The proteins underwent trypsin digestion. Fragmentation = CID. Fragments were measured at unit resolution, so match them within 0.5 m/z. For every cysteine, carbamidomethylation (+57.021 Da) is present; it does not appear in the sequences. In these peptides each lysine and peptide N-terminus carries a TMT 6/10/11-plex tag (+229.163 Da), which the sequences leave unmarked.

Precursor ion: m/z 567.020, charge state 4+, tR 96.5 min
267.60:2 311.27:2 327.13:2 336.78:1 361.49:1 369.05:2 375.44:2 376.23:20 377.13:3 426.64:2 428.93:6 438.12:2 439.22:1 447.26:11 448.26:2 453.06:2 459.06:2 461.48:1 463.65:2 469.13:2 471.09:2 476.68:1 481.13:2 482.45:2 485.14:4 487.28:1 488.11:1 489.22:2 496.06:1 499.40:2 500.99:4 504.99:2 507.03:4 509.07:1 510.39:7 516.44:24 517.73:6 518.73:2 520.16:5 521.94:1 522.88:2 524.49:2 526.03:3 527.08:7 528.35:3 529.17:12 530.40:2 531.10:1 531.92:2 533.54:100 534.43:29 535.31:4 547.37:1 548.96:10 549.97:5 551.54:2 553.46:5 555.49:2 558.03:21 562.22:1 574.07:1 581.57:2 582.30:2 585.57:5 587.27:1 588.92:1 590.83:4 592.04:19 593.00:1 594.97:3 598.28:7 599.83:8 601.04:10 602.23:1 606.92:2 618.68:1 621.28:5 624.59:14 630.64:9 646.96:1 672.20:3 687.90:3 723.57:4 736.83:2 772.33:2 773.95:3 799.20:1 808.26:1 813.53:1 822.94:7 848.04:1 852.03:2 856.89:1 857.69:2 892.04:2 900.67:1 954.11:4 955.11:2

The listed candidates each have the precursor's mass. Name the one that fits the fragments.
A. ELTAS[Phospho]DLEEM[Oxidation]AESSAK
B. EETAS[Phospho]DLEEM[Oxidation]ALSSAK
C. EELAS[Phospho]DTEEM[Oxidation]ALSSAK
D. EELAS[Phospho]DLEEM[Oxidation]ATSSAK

The answer is EELAS[Phospho]DLEEM[Oxidation]ATSSAK, option D. Match counts for b and y ions: 10 for A, 10 for B, 11 for C and 13 for D.

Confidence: 99%
Assigned peaks: 267.60 is y3++, 376.23 is y1, 377.13 is y1 isotope, 447.26 is y2, 448.26 is y2 isotope, 599.83 is y9++, 621.28 is y4, 687.90 is b10-H3PO4++, 772.33 is b11++, 773.95 is b12-H3PO4++, 822.94 is b12++